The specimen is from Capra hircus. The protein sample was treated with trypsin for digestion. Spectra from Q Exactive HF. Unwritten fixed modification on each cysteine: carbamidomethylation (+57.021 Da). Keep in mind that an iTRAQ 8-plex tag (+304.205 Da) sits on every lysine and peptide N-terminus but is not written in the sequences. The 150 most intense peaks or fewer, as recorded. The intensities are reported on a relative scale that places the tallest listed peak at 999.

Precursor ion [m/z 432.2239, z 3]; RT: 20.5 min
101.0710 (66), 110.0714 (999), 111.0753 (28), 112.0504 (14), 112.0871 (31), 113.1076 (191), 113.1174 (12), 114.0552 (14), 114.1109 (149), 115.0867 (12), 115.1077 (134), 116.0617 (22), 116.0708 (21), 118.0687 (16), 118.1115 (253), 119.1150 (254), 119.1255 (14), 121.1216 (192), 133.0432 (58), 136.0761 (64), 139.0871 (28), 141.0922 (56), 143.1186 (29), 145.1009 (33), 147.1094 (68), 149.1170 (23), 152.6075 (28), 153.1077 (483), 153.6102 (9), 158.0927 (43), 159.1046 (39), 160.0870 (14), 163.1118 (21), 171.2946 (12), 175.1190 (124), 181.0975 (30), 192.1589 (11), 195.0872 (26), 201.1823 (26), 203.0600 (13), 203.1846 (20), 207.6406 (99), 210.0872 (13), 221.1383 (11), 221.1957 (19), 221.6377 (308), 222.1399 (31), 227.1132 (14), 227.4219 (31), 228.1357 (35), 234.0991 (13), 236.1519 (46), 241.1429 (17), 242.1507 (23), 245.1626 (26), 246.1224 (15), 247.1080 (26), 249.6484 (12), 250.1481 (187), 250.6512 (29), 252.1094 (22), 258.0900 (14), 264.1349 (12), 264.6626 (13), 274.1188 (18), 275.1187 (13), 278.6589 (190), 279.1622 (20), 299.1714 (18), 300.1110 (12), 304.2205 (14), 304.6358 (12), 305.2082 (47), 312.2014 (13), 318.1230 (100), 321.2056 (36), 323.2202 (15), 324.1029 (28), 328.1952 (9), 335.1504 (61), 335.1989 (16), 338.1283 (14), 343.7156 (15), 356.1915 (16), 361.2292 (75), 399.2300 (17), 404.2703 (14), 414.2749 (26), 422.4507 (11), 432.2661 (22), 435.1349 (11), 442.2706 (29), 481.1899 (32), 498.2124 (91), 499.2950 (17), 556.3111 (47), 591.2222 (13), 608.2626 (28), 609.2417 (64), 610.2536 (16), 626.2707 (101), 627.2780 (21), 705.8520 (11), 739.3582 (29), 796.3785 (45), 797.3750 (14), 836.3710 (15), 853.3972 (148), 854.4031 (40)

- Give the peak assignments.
  175.12 (y1 +R), 335.15 (y2 +C), 498.21 (y3 +Y), 626.27 (y4 +Q), 739.36 (y5 +L), 796.38 (y6 +G), 853.40 (y7 +G), 442.27 (b1 +H), 221.64 (b1^2+), 499.30 (b2 +G), 250.15 (b2^2+), 556.31 (b3 +G), 278.66 (b3^2+), 335.20 (b4^2+ +L), 399.23 (b5^2+ +Q), 158.09 (y1-NH3), 318.12 (y2-NH3), 481.19 (y3-NH3), 608.26 (y4-H2O), 609.24 (y4-NH3), 836.37 (y7-NH3), 241.14 (b2-H2O^2+), 414.27 (a1), 228.14 (internal GGL), 242.15 (internal LQ), 299.17 (internal GLQ), 324.10 (internal YC), 356.19 (internal GGLQ), 101.07 (Q immonium), 110.07 (H immonium), 112.09 (R-NH3 immonium), 133.04 (C(cam) immonium), 136.08 (Y immonium), 113.11 (reporter), 113.12 (reporter), 114.11 (reporter), 115.11 (reporter), 118.11 (reporter), 119.12 (reporter), 121.12 (reporter), 111.08 (H immonium 13C), 222.14 (b1^2+ 13C), 250.65 (b2^2+ 13C), 279.16 (b3^2+ 13C), 627.28 (y4 13C), 797.38 (y6 13C), 854.40 (y7 13C)

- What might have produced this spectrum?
  1. HGGLQYCR 99%

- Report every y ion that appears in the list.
  y1, y2, y3, y4, y5, y6 and y7.

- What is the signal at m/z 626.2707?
  Ion: y4. m/z: 626.2707. Corresponds to the last 4 residues (QYCR), charge 1+.

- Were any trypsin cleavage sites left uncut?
  No.

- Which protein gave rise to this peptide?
  Prostaglandin E synthase (A0A8C2SKB1), residues 126 to 133 (shared; other genes: 1).